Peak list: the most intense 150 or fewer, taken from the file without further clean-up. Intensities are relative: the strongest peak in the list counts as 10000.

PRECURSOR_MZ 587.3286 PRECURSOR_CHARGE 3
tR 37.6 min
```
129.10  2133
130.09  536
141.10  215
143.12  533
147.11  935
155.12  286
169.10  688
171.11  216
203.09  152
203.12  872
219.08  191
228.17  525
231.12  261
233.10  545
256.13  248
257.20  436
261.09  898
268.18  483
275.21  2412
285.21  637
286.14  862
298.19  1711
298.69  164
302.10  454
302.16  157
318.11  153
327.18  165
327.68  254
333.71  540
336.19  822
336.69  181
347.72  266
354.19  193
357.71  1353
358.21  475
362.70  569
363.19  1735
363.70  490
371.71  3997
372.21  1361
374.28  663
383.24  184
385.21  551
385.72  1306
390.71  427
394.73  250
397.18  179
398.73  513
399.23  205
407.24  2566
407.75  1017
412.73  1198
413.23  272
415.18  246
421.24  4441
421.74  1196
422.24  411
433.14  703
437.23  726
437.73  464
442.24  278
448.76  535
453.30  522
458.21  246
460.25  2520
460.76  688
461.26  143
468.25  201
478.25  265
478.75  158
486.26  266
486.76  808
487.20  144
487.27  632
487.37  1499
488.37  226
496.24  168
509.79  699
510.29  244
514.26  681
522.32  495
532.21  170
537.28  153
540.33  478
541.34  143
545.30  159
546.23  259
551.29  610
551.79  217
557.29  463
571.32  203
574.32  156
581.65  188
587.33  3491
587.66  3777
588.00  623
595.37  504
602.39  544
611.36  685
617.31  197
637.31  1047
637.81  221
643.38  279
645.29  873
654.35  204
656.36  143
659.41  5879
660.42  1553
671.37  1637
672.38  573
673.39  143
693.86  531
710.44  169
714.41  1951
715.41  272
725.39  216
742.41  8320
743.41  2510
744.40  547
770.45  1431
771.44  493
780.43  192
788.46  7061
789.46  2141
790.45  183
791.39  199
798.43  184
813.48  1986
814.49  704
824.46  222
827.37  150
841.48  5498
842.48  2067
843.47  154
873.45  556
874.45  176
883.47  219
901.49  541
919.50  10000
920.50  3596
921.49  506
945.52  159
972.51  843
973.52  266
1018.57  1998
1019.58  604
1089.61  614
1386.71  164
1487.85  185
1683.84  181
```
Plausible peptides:
#1 KRPASMAVMEGDLVKK, 0.99
Molecular formula: C75H134N22O22S2; Monoisotopic mass: 1758.9484 Da; Precursor error: +8.8 ppm; Share of listed intensity explained: 85%; Protein: Rho GTPase-activating protein 17 (ARHGAP17, Q68EM7); Residues: 480-495; Taxon: Homo sapiens
Marked peaks:
- 147.11: y1
- 275.21: y2
- 374.28: y3
- 487.37: y4
- 602.39: y5
- 659.41: y6
- 788.46: y7
- 394.73: y7^2
- 919.50: y8
- 460.25: y8^2
- 1018.57: y9
- 509.79: y9^2
- 1089.61: y10
- 545.30: y10^2
- 654.35: y12^2
- 285.21: b2
- 453.30: b4
- 540.33: b5
- 671.37: b6
- 336.19: b6^2
- 742.41: b7
- 371.71: b7^2
- 841.48: b8
- 421.24: b8^2
- 972.51: b9
- 486.76: b9^2
- 551.29: b10^2
- 637.31: b12^2
- 1386.71: b13
- 693.86: b13^2
- 129.10: y1-H2O
- 130.09: y1-NH3
- 257.20: y2-H2O
- 770.45: y7-H2O
- 385.72: y7-H2O^2
- 901.49: y8-H2O
- 268.18: b2-NH3
- 522.32: b5-H2O
- 327.18: b6-H2O^2
- 327.68: b6-NH3^2
- 725.39: b7-NH3
- 362.70: b7-H2O^2
- 363.19: b7-NH3^2
- 824.46: b8-NH3
- 412.73: b8-NH3^2
- 478.25: b9-NH3^2
- 798.43: b15-H2O^2
- 643.38: a6
- 714.41: a7
- 813.48: a8
- 581.65: precursor-NH3^3
- 587.33: precursor^3
- 141.10: internal PA-CO
- 143.12: internal AV-CO
- 169.10: internal PA
- 171.11: internal AV
- 203.09: internal MA
- 203.12: internal VM-CO
- 219.08: internal SM
- 228.17: internal VK
- 231.12: internal VM
- 233.10: internal ME-CO
- 256.13: internal PAS
- 261.09: internal ME
- 286.14: internal GDL
- 302.10: internal EGD
- 302.16: internal MAV
- 318.11: internal MEG
- 385.21: internal GDLV
- 415.18: internal EGDL
- 433.14: internal MEGD
- 458.21: internal PASMA
- 336.69: b6^2 13C
- 363.70: b7-NH3^2 13C
- 372.21: b7^2 13C
- 413.23: b8-NH3^2 13C
- 421.74: b8^2 13C
- 422.24: b8^2 13C2
- 460.76: y8^2 13C
- 461.26: y8^2 13C2
- 478.75: b9-NH3^2 13C
- 487.27: b9^2 13C
- 488.37: y4 13C
- 510.29: y9^2 13C
- 541.34: b5 13C
- 551.79: b10^2 13C
- 587.66: precursor^3 13C
- 588.00: precursor^3 13C2
- 637.81: b12^2 13C
- 660.42: y6 13C
- 672.38: b6 13C
- 715.41: a7 13C
- 743.41: b7 13C
- 771.44: y7-H2O 13C
- 789.46: y7 13C
- 814.49: a8 13C
- 842.48: b8 13C
- 920.50: y8 13C
- 973.52: b9 13C

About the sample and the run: Species sampled: Homo sapiens. The peptides come from proteins digested with trypsin. Fragmentation type: HCD.